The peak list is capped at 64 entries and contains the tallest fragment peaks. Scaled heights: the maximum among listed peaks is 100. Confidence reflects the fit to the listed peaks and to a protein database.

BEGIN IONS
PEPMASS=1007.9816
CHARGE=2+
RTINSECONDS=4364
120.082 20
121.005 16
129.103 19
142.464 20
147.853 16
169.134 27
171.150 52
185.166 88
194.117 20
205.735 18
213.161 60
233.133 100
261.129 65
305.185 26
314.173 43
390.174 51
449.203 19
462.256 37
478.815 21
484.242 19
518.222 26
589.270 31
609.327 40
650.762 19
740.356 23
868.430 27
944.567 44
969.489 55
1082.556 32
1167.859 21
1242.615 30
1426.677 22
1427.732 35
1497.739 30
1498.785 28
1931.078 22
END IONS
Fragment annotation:
- 462.26: y4
- 609.33: y5 +F
- 740.36: y6 +M
- 868.43: y7 +Q
- 969.49: y8 +T
- 1082.56: y9 +I
- 1426.68: y12 +SEQ
- 1497.74: y13 +A
- 261.13: b2 +M(ox)I
- 390.17: b3 +E
- 518.22: b4 +Q
- 589.27: b5 +A
- 129.10: y1-H2O
- 233.13: a2
- 120.08: imm. F
Sequence: M(ox)IEQASEQITQMFLSDK
Certainty: very strong
Chemical formula: C85H139N21O31S2
Calculated mass: 2013.9387 Da
Error: +4.9 ppm
Bond coverage: 10 of 16
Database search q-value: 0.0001
Species: Saccharomyces cerevisiae
Precursor neutral mass: 2013.949 Da

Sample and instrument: Derived from Saccharomyces cerevisiae. Sample details: material: mitochondria; genotype: wild type; method: Orbitrap Exploris 480, DDA positive mode. The protease used was trypsin. Frag. method: HCD.